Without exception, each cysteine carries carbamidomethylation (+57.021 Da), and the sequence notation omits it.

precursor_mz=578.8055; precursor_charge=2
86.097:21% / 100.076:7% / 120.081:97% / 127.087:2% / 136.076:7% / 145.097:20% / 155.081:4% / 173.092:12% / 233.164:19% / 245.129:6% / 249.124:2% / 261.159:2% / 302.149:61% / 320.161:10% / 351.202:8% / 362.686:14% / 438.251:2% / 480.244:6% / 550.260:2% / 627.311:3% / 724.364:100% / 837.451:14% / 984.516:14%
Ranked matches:
1. ATFLPFEGFK	99%
Monoisotopic mass: 1155.5964 Da | Precursor mass error: +0.0 ppm | Intensity explained: 95% | Backbone bonds with an ion: 6 of 9 | Source protein: UDP-3-O-acyl-N-acetylglucosamine deacetylase (lpxC, Q88N71) | Neutral mass: 1155.596 Da | Residues whose order the peaks leave open: A1-T2, G8-K10
Fragment annotation:
86.10  imm(L/I)
120.08  imm(F)
145.10  a2
155.08  b2-H2O
173.09  b2
233.16  FL-CO internal
245.13  PF internal
249.12  TF internal
261.16  FL internal
302.15  b3-H2O
320.16  b3
351.20  y3
362.69  y6++
480.24  y4
627.31  y5
724.36  y6
837.45  y7
984.52  y8

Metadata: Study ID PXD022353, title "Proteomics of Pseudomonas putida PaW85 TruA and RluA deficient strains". The origin of the sample is Pseudomonas putida KT2440. Recorded for this sample: strain: PaW85 (KT2440 isogenic); material: whole cells; genotype: truA deletion; medium: M9 glucose + casamino acids; time: mid-log phase. For digestion, trypsin was used. The measurements were made on LTQ Orbitrap XL.